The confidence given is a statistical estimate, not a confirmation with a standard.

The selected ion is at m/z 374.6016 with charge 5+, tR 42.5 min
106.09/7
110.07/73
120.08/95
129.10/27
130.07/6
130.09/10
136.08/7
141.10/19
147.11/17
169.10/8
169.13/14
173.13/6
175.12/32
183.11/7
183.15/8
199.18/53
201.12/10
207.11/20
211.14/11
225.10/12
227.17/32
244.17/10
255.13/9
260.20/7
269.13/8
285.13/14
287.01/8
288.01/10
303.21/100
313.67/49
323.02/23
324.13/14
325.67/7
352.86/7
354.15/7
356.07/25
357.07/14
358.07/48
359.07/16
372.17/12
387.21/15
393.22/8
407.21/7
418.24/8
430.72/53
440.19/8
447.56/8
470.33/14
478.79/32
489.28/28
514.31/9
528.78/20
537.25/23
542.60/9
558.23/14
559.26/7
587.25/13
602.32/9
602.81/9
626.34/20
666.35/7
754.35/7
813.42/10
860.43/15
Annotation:
immonium H	110.07
immonium F	120.08
y(1)	175.12
a(2)	199.18
SH internal	225.10
b(2)	227.17
HF internal	285.13
y(2)	303.21
y(5)++	313.67
HAD internal	324.13
y(9)+++	352.86
SHF-H2O internal	354.15
SHF internal	372.17
y(6)++	387.21
b(7)++	407.21
y(3)	418.24
y(7)++	430.72
NTSH internal	440.19
y(11)+++	447.56
y(4)	489.28
y(9)++	528.78
y(10)++	602.32
y(10)++ 13C	602.81
y(5)	626.34
b(6)	666.35
b(7)	813.42
y(7)	860.43
Interpretation: IINTSHFPVSFHADKR
Match probability: 0.99
Mods: none
Chemical formula: C85H129N25O23
Theoretical neutral mass: 1867.9693 Da
Mass error: +1.2 ppm
Protein match: Hydrocephalus-inducing protein homolog (HYDIN, Q4G0P3)
Residues: 1616-1631
Measured neutral mass: 1867.972 Da
Order not fixed by the main ion series: N3-S5, P8-V9

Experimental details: Sample species: Homo sapiens. Experimental condition: material: ejaculated spermatozoa. enzyme=trypsin. Acquired with HCD fragmentation.